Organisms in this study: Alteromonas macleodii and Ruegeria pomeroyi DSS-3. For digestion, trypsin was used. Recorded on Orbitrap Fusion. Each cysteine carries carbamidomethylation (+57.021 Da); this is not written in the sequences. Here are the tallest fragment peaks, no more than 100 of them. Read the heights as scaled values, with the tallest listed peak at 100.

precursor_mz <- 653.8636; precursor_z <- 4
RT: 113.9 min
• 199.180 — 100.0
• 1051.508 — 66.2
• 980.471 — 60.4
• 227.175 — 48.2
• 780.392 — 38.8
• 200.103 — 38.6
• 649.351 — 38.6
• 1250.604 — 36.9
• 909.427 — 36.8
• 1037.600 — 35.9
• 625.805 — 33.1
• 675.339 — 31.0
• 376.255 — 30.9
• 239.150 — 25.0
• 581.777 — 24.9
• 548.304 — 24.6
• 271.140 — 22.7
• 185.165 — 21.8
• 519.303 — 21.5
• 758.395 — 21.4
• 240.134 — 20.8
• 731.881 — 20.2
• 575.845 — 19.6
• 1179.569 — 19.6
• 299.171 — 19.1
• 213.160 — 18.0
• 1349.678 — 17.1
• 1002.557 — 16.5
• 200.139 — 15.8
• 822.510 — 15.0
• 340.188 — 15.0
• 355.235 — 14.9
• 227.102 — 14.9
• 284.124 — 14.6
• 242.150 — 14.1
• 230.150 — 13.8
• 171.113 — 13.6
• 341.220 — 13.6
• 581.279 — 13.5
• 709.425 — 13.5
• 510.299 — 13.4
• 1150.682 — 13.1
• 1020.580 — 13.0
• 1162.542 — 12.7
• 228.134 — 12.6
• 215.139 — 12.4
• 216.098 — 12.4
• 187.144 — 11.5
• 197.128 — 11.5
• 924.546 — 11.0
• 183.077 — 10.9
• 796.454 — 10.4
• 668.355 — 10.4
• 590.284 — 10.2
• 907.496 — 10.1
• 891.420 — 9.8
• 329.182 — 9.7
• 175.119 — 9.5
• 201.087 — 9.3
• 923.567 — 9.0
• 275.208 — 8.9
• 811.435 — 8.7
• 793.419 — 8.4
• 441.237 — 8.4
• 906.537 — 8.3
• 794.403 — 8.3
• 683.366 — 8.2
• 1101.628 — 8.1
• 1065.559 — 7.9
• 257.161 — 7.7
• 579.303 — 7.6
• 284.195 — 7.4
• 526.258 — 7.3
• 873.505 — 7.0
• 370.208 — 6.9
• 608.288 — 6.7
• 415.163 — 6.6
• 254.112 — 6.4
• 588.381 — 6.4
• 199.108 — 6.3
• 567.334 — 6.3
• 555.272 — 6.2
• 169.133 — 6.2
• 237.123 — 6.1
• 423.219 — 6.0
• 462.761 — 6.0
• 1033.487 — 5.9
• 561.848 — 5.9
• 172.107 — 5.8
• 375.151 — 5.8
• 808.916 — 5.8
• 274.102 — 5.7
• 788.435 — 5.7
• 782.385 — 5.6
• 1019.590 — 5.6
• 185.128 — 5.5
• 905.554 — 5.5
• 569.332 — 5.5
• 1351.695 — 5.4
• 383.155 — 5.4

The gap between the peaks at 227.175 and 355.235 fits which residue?
The two peaks differ by 128.060; this matches glutamine (Q), residue mass 128.059.

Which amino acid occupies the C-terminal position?
Lysine [K].

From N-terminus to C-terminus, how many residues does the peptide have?
24 residues long.

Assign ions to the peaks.
y2 +KK 275.208
y3 +T 376.255
y5 +GD 548.304
y6 +T 649.351
y7 +M 780.392
y8 +E 909.427
y9 +A 980.471
y10 +A 1051.508
y10²⁺ 526.258
y11 +Q 1179.569
y11²⁺ 590.284
y12 +A 1250.604
y12²⁺ 625.805
y13 +V 1349.678
y13²⁺ 675.339
y14²⁺ +L 731.881
y20²⁺ 1065.559
b2 +LL 227.175
b3 +Q 355.235
b6 +KPE 709.425
b7 +L 822.510
b9 +TN 1037.600
b9²⁺ 519.303
b10 +L 1150.682
b10²⁺ 575.845
y8-H2O 891.420
y11-NH3 1162.542
y11-H2O²⁺ 581.279
y11-NH3²⁺ 581.777
b8-H2O 905.554
b8-NH3 906.537
b9-H2O 1019.590
b9-NH3 1020.580
b9-H2O²⁺ 510.299
b10-NH3²⁺ 567.334
a2 199.180
int. VA 171.113
int. AQ-CO 172.107
int. AE-H2O 183.077
int. LV-CO 185.165
int. LT-CO 187.144
int. LT-H2O 197.128
int. PE-CO 199.108
int. AQ 200.103
int. NL-CO 200.139
int. AE 201.087
int. LV 213.160
int. LT 215.139
int. TN 216.098
int. PE 227.102
int. NL 228.134
int. TK 230.150
int. LQ 242.150
int. QK 257.161
int. AQA 271.140
int. TGD 274.102
int. LVA 284.195
int. VAQ 299.171
int. LTN 329.182
int. PEL 340.188
int. NLL 341.220
int. VAQA 370.208
int. TGDT 375.151
int. PELT 441.237

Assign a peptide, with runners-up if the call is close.
LLQKPELTNLLVAQAAEMTGDTKK
Assignment confidence: almost certain, 99%